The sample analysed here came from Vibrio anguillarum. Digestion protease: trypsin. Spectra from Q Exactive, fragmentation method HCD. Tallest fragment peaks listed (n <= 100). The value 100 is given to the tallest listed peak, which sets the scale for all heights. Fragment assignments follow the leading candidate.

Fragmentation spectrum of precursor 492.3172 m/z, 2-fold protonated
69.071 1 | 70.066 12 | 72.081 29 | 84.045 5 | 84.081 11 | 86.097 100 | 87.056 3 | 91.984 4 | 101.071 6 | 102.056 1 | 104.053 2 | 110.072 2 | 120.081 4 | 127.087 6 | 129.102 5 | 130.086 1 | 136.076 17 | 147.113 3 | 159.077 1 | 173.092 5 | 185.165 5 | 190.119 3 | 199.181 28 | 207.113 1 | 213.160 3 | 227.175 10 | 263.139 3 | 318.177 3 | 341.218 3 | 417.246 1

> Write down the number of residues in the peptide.
The peptide has 9 residues.

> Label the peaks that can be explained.
- y1, 147.113
- y3, 318.177
- y4, 417.246
- b2, 227.175
- y1-H2O, 129.102
- y1-NH3, 130.086
- a2, 199.181
- internal IV-CO, 185.165
- internal IV, 213.160
- internal VLQ, 341.218
- imm. V, 72.081
- imm. Q-NH3, 84.045
- imm. K-NH3, 84.081
- imm. L/I, 86.097
- imm. N, 87.056
- imm. Q, 101.071

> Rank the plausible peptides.
LIVLQVNGK - almost certain, 98%

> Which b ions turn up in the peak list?
b2.

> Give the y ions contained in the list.
y1, y3 and y4.